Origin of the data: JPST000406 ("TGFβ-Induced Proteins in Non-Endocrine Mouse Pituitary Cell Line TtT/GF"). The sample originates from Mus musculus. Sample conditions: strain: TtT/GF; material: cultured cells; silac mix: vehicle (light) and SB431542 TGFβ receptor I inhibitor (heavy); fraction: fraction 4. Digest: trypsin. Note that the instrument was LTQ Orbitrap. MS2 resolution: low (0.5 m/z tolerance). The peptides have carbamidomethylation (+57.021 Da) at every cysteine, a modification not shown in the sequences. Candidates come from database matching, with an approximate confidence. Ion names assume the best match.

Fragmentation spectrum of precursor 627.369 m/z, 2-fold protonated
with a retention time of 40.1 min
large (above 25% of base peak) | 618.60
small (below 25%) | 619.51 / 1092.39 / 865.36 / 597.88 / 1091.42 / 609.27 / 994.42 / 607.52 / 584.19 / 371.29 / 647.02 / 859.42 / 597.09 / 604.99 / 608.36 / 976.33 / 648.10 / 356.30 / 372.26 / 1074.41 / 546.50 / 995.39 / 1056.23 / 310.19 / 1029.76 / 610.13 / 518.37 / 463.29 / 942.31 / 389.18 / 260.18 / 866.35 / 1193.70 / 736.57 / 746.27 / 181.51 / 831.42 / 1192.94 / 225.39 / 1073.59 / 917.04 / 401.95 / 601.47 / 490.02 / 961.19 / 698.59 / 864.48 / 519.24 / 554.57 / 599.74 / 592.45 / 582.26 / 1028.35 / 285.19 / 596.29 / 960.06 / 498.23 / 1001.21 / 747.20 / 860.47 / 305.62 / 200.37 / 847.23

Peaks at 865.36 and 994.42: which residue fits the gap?
Between the peaks lies a gap of 129.06, matching glutamate (E), for which the residue mass is 129.04.

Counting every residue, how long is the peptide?
The peptide has 10 residues.

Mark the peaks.
865.36 -> y7 | 994.42 -> y8 +E | 1091.42 -> y9 +P | 260.18 -> b2 +R[Label:13C(6)]P | 389.18 -> b3 +E | 647.02 -> b5 +EE | 746.27 -> b6 +V | 859.42 -> b7 +L | 976.33 -> y8-H2O | 1074.41 -> y9-NH3 | 371.29 -> b3-H2O | 942.31 -> b8-H2O | 831.42 -> a7 | 618.60 -> p-H2O++ | 860.47 -> b7 isotope | 866.35 -> y7 isotope | 995.39 -> y8 isotope

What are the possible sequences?
R[Label:13C(6)]PEEEVLTLR[Label:13C(6)] - 99%

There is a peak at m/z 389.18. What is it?
The signal at m/z 389.18 is annotated b3: the first 3 residues (RPE), charge 1+.

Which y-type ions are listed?
y7, y8 and y9.

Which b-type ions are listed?
b2, b3, b5, b6 and b7.